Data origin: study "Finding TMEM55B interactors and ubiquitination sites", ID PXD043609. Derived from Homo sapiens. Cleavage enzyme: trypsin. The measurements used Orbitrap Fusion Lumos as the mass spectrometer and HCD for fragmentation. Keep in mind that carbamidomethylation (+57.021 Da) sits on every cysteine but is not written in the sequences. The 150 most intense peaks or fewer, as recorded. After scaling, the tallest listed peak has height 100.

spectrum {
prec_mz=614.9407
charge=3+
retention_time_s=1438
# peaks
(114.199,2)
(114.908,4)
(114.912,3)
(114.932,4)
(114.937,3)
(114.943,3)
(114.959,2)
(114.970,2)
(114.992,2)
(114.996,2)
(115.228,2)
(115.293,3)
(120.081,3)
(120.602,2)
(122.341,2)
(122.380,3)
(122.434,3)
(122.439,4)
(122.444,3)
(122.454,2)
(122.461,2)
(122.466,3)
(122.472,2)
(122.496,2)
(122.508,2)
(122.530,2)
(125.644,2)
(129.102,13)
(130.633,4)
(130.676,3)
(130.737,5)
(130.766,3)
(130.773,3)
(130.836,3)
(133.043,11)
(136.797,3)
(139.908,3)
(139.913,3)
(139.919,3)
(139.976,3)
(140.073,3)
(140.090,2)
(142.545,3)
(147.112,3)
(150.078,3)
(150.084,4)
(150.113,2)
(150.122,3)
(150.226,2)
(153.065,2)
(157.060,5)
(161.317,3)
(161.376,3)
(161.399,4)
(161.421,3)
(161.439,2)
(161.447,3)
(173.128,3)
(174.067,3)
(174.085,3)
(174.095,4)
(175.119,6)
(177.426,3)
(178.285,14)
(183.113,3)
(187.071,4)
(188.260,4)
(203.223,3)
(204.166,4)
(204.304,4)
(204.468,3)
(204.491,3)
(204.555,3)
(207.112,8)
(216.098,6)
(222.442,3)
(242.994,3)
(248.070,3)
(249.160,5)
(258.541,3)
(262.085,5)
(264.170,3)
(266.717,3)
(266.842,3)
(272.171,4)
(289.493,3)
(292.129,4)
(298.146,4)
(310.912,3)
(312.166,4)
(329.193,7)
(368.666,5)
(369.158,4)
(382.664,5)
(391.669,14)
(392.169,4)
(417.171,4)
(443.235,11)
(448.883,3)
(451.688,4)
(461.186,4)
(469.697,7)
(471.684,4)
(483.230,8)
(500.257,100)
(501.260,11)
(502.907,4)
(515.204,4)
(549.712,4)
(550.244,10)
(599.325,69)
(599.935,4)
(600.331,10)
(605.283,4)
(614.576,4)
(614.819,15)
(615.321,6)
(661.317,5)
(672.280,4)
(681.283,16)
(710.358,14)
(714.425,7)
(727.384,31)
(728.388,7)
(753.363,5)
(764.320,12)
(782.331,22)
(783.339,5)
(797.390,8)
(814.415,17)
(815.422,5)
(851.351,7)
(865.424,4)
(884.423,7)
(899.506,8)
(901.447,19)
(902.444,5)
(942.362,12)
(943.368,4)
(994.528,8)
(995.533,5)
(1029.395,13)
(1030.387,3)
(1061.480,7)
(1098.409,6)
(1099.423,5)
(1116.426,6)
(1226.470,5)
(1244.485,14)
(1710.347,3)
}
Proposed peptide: KNFCMTCSSQVGNGPR
Confidence: secure
Mods: only the fixed ones | Formula: C73H119N25O25S3 | Calculated monoisotopic mass: 1841.7971 Da | Bond coverage: 12 of 15 | Protein: E3 ubiquitin-protein ligase rififylin (RFFL, Q8WZ73) | Organism: Homo sapiens | Order not fixed by the main ion series: K1-C4
Matched peaks:
120.08  immonium F
133.04  immonium C(cam)
175.12  y1
216.10  int SQ
248.07  int CS
262.09  int TC
272.17  y2
312.17  y3-NH3
329.19  y3
382.66  b6-H2O++
391.67  b6++
392.17  b6++ M+1
443.24  y4
471.68  b7++
483.23  y5-NH3
500.26  y5
501.26  y5 M+1
515.20  b8++
549.71  b9-H2O++
550.24  b4
599.33  y6
600.33  y6 M+1
672.28  b11++
681.28  b5
710.36  y7-NH3
727.38  y7
728.39  y7 M+1
764.32  b6-H2O
782.33  b6
783.34  b6 M+1
797.39  y8-NH3
814.42  y8
815.42  y8 M+1
884.42  y9-NH3
901.45  y9
902.44  y9 M+1
942.36  b7
943.37  b7 M+1
1029.40  b8
1061.48  y10
1098.41  b9-H2O
1116.43  b9
1226.47  b10-H2O
1244.49  b10